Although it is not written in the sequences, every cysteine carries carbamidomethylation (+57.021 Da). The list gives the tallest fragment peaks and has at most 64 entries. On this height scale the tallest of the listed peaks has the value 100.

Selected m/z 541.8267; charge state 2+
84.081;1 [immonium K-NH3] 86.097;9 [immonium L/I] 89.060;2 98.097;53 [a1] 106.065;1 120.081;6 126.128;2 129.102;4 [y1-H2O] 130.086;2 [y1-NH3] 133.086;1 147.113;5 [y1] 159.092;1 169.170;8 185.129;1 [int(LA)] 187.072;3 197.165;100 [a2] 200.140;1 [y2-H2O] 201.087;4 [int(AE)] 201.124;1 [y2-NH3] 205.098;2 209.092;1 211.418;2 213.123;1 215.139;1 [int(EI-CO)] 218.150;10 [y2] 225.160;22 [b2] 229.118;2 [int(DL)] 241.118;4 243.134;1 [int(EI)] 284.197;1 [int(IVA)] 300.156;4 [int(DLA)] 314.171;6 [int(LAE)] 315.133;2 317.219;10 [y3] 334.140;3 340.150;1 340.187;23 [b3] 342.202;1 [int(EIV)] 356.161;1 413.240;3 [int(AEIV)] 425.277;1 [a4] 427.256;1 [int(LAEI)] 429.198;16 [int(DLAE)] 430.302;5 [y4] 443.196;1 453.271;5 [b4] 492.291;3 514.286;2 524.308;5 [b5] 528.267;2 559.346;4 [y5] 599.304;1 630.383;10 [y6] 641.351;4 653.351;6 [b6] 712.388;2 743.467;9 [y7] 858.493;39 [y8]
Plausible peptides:
  [Delta:H(2)C(2)]-VVDLAEIVAK [fairly confident, 85%]
  something else [doubtful, 15%]
Modifications: an acetaldehyde adduct on the N-terminus; Intensity explained: 86%; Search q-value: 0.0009; Protein match: Glyceraldehyde-3-phosphate dehydrogenase 2 (gap2, P80505); Precursor neutral mass: 1081.639 Da; Order not fixed by the main ion series: V1-V2

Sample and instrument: This sample is of Synechocystis sp. PCC 6803 substr. GT-I origin. Experimental condition: strain: PCC 6803 substrain GT-I; material: cells; medium: BG-11; setting: turbidostat photobioreactor, artificial day-night light regime, 7% CO2. The protease here was trypsin. MS instrument: Q Exactive HF | fragmentation: HCD.